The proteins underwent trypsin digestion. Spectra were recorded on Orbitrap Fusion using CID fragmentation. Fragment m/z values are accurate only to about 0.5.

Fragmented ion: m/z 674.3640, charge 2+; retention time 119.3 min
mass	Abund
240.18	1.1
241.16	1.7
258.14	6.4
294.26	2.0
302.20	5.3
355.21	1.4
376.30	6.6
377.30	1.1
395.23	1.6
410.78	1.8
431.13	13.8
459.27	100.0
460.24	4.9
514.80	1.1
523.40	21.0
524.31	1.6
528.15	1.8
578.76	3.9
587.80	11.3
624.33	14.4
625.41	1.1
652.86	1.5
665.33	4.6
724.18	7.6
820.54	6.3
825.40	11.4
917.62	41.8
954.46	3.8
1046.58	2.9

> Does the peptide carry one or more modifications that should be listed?
Yes. Modification entry: acetylation on the N-terminus and a TMT 6/10/11-plex tag on K9.

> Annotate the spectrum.
376.30: y1; 523.40: y2; 624.33: y3; 820.54: y5; 917.62: y6; 459.27: y6++; 1046.58: y7; 587.80: y8++; 302.20: b2; 431.13: b3; 825.40: b7; 578.76: y8-H2O++; 954.46: b8-H2O; 665.33: prec-H2O++; 377.30: y1 iso1; 524.31: y2 iso1

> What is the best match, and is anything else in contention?
(ac)-MQEPPVTFK(tmt)
Est. probability: 99%